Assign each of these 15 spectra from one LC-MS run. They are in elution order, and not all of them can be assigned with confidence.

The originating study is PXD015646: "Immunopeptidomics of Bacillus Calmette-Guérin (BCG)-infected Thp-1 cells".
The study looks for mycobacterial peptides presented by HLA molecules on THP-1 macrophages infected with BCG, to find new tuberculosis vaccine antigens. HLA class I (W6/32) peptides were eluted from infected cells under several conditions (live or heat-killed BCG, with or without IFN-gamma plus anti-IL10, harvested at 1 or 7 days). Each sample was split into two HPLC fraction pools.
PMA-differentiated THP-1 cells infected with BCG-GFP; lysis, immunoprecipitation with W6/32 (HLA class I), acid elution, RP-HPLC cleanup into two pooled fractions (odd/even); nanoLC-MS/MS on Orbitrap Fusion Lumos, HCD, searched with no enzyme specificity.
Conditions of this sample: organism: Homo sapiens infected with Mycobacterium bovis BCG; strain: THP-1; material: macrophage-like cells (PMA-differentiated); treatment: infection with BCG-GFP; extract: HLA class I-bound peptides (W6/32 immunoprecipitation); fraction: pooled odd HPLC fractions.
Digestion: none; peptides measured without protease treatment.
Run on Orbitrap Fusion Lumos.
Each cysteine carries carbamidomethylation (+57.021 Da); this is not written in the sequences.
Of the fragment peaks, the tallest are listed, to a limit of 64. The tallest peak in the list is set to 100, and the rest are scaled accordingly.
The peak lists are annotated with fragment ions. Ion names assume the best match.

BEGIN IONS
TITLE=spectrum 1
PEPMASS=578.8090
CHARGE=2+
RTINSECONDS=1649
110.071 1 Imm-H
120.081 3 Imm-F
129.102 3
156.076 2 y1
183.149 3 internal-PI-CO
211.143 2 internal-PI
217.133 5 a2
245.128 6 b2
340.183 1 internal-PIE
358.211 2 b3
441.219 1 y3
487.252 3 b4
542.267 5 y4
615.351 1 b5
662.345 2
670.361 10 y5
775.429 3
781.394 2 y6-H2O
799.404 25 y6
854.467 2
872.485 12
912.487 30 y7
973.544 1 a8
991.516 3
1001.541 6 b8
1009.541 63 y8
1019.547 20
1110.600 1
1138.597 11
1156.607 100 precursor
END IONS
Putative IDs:
1. FPIEKTREH (prob. 0.99)
Intensity explained: 83%
Bond coverage: 7 of 8
Stretches of unproven order: R7-E8

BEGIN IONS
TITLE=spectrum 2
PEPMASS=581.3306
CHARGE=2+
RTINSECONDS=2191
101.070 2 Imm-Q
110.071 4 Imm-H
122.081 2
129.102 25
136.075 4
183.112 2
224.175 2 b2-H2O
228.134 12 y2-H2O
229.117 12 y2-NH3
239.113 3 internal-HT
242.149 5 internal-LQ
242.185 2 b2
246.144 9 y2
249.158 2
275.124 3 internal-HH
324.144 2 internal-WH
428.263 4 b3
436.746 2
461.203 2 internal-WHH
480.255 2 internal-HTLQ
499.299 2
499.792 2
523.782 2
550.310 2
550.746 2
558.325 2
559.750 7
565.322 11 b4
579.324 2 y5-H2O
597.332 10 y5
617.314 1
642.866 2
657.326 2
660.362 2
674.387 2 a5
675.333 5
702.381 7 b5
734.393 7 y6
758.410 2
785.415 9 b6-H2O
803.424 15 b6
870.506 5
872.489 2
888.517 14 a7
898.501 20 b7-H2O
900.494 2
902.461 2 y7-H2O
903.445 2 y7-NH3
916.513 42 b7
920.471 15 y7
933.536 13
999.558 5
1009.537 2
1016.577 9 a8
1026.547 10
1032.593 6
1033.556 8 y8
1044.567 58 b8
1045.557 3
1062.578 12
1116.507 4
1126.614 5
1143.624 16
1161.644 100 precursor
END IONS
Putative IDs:
1. KLWHHTLQV (prob. 0.99)
Intensity explained: 72%
Bond coverage: 8 of 8
Stretches of unproven order: none

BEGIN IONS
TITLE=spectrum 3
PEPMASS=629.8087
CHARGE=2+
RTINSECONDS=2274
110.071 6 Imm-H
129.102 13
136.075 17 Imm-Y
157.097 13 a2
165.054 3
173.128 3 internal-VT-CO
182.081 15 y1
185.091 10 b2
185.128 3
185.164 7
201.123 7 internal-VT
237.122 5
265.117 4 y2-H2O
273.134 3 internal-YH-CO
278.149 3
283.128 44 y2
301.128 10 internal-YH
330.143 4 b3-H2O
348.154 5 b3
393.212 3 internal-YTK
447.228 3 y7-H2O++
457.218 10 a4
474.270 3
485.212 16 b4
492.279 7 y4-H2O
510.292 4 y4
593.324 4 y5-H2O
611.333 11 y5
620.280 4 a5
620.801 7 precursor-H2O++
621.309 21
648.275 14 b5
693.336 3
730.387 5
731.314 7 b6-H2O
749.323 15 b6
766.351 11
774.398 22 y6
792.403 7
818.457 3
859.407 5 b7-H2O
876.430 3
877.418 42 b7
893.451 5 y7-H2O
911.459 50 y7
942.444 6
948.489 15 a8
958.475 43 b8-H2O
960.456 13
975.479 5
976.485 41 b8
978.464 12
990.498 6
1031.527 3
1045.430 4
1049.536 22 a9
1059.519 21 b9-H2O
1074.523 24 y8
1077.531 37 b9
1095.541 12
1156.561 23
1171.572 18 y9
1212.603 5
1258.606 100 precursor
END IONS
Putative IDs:
1. SPYHYTKVTY (prob. 0.99)
Intensity explained: 80%
Bond coverage: 9 of 9
Stretches of unproven order: none

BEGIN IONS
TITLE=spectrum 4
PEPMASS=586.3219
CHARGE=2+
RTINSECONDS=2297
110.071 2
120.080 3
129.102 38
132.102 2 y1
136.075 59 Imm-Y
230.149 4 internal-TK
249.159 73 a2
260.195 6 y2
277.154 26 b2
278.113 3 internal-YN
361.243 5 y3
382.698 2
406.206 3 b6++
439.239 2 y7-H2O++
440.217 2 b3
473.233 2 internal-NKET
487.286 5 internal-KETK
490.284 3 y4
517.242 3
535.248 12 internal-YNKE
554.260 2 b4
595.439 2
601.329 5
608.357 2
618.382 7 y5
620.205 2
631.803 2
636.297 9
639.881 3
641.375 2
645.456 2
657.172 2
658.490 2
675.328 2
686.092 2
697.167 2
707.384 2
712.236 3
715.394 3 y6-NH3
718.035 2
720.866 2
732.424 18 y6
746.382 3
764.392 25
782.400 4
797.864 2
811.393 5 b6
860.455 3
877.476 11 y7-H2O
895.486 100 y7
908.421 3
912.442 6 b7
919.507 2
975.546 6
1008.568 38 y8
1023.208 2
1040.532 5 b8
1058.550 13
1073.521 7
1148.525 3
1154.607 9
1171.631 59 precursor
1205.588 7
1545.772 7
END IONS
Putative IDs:
1. YLYNKETKL (prob. 0.99)
Intensity explained: 70%
Bond coverage: 8 of 8
Stretches of unproven order: none

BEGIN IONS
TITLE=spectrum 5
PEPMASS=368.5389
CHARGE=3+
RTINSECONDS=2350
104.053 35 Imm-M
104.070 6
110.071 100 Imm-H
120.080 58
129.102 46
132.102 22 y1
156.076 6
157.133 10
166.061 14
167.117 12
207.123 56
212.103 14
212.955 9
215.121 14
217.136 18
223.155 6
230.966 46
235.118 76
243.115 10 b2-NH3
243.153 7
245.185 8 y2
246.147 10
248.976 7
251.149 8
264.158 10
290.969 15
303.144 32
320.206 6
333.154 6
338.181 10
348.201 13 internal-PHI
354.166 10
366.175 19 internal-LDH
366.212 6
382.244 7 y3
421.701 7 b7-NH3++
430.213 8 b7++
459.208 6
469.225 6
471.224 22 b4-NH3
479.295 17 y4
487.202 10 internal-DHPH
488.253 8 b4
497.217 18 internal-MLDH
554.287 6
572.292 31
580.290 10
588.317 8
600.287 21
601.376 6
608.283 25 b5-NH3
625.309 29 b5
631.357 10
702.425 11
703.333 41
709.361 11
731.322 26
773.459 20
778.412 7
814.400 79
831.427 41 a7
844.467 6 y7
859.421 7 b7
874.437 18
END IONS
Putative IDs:
1. KMLDHPHII (prob. 0.99)
Intensity explained: 33%
Bond coverage: 6 of 8
Stretches of unproven order: K1-M2, L3-D4

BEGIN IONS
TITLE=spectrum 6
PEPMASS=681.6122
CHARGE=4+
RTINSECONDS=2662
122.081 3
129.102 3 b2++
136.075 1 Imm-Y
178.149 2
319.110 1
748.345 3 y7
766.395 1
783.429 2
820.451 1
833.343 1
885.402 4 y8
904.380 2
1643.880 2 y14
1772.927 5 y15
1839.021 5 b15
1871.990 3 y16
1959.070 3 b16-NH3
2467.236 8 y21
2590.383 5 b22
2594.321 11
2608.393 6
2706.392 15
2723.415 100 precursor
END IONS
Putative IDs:
1. KKGNFNYVEFTRILKHGAKDKDD (prob. 0.90)
Intensity explained: 76%
Bond coverage: 7 of 22
Stretches of unproven order: G3-Y7, F10-K15, G17-D22

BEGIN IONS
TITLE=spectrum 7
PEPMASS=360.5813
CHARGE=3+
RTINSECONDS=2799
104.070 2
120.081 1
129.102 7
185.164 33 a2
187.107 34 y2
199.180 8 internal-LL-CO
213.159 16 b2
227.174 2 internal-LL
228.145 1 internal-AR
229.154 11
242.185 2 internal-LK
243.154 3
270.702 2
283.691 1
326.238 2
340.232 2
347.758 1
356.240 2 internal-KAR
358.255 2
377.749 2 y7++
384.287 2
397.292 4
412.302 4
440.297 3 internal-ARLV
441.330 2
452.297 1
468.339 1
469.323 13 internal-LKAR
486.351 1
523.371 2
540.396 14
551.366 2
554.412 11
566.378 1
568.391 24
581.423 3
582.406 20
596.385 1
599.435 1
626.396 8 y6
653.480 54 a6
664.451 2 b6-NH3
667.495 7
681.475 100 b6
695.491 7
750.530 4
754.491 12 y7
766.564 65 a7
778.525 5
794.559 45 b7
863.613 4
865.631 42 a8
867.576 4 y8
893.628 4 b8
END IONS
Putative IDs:
1. VLLKARLVPA (prob. 0.99)
Intensity explained: 74%
Bond coverage: 6 of 9
Stretches of unproven order: V1-L2, A5-R6, P9-A10

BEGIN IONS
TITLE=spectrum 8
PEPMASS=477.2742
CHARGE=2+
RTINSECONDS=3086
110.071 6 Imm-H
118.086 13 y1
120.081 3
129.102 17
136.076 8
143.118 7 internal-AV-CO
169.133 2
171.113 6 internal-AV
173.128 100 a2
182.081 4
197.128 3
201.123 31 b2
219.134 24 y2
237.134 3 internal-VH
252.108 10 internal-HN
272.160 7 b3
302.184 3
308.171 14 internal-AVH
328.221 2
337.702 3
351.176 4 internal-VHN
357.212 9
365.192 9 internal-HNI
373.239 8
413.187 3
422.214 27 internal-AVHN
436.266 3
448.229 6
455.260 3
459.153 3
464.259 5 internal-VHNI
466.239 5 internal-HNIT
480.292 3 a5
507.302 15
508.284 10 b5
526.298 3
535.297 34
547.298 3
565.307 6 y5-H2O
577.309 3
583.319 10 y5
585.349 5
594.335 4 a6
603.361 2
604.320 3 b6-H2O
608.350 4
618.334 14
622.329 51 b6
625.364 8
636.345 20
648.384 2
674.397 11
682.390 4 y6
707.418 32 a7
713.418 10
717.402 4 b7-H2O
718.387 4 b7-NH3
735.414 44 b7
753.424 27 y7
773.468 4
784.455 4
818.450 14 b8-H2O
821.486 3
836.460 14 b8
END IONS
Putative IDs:
1. SLAVHNITV (prob. 0.99)
Intensity explained: 69%
Bond coverage: 7 of 8
Stretches of unproven order: S1-L2

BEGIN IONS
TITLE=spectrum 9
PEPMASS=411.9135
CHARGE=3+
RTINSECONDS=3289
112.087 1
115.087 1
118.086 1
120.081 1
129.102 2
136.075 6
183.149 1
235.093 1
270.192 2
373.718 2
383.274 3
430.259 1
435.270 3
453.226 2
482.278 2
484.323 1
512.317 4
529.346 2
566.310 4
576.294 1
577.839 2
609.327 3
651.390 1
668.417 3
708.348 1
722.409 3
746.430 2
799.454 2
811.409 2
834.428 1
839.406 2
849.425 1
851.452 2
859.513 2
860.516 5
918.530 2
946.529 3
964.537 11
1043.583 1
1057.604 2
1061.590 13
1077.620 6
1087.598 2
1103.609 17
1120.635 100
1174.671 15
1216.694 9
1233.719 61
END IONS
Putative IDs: unassigned

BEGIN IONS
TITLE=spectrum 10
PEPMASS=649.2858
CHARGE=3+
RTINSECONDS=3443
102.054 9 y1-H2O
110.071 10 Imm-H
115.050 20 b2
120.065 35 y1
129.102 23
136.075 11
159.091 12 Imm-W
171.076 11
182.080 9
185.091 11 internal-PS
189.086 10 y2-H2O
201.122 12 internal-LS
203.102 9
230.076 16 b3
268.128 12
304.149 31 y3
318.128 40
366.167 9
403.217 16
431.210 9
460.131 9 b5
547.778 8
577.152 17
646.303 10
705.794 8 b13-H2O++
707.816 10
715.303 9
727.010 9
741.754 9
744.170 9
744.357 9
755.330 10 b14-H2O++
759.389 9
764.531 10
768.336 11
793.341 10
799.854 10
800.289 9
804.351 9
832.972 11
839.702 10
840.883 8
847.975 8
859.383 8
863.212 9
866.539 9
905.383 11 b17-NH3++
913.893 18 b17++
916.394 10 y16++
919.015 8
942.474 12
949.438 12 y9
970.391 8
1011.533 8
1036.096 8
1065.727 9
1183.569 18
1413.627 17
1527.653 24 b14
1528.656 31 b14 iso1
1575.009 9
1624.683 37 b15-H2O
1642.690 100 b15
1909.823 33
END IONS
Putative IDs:
1. GGDDDWTHLSSKEVDPST (prob. 0.90)
Intensity explained: 46%
Bond coverage: 7 of 17
Stretches of unproven order: W6-L9, S10-V14, P16-S17

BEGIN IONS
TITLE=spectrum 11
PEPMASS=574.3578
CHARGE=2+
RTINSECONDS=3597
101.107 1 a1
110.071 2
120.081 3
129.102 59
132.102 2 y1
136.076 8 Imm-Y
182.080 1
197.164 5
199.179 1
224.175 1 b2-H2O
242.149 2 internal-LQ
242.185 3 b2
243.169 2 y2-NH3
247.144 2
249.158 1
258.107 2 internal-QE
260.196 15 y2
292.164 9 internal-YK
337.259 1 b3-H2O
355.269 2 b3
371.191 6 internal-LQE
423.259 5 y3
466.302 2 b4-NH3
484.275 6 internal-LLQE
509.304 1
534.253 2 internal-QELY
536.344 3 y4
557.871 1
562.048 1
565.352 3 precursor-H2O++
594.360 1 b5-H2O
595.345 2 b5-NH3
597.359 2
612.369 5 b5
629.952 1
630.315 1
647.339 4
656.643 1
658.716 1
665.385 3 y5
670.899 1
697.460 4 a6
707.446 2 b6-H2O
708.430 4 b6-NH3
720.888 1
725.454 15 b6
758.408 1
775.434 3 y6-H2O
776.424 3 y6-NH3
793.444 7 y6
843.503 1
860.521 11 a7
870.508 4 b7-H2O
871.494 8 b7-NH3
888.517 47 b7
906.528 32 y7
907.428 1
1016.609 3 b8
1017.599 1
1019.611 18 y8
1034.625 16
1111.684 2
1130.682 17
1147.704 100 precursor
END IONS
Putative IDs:
1. KLLQELYKL (prob. 0.99)
Intensity explained: 73%
Bond coverage: 8 of 8
Stretches of unproven order: none

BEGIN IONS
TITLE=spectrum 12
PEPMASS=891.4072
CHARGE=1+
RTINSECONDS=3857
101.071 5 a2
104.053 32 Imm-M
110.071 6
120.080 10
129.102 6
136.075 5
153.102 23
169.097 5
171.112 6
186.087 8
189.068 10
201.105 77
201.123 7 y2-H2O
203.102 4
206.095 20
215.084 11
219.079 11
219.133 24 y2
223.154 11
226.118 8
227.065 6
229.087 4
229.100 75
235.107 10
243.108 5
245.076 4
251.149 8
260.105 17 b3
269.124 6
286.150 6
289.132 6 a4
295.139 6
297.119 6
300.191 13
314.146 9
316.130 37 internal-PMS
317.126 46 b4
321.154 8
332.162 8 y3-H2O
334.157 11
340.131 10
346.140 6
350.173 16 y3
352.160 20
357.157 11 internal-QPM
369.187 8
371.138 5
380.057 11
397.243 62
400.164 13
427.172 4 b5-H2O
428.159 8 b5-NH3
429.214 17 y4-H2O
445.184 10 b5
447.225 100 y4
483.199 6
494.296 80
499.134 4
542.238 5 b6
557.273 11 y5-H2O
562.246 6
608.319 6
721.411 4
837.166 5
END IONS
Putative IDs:
1. GAMGQPMSL (prob. 0.99)
Intensity explained: 36%
Bond coverage: 5 of 8
Stretches of unproven order: G1-M3, S8-L9

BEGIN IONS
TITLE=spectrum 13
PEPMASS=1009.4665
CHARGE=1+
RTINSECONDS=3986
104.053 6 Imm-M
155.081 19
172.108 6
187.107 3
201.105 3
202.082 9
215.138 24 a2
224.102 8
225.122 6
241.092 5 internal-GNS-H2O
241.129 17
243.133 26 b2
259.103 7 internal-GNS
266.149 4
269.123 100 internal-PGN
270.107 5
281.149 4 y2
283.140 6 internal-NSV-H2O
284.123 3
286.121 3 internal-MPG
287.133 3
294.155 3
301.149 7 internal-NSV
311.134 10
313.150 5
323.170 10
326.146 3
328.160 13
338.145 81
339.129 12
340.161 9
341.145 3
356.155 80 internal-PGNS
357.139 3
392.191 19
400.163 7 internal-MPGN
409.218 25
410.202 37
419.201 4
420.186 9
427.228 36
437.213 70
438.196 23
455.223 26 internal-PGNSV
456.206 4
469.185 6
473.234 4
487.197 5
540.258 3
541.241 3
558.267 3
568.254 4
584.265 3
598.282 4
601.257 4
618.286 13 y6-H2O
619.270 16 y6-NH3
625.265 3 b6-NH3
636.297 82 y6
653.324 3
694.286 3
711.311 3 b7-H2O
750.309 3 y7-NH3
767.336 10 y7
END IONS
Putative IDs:
1. ELMPGNSVY (prob. 0.90)
Intensity explained: 46%
Bond coverage: 3 of 8
Stretches of unproven order: E1-L2, P4-S7, V8-Y9

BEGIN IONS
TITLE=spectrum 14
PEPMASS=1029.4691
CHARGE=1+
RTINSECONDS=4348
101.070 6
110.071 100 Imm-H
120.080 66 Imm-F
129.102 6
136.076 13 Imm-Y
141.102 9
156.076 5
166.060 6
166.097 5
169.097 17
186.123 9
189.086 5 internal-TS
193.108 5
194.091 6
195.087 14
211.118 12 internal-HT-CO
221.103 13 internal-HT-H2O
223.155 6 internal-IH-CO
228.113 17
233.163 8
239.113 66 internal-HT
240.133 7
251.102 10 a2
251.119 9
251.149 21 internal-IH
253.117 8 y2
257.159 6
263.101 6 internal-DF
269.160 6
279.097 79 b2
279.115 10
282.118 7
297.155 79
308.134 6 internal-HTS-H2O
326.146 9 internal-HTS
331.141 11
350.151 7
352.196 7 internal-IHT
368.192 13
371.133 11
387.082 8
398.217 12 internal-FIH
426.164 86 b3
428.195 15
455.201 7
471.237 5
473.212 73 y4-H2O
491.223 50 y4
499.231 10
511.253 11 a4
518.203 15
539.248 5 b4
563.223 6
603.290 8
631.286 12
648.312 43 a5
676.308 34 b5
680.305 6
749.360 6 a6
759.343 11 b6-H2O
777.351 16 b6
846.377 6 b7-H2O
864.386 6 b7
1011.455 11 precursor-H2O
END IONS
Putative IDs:
1. YDFIHTSF (prob. 0.99)
Intensity explained: 68%
Bond coverage: 6 of 7
Stretches of unproven order: Y1-D2

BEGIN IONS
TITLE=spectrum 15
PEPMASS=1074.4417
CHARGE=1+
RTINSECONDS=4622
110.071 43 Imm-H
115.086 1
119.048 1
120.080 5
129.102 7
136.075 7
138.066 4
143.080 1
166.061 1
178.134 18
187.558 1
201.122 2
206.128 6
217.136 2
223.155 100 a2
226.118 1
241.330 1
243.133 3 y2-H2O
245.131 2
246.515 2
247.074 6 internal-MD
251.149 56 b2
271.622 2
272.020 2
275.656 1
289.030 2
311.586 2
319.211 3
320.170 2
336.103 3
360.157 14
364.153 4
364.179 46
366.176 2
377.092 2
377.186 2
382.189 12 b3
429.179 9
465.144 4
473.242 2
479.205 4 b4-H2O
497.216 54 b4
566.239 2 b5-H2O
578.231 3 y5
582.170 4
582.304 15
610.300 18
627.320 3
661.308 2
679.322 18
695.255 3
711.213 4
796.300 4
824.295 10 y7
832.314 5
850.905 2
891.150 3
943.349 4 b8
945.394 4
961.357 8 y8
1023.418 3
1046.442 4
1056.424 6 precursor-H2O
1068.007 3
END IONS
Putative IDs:
1. LHMDSDDEI (prob. 0.98)
Intensity explained: 55%
Bond coverage: 5 of 8
Stretches of unproven order: S5-E8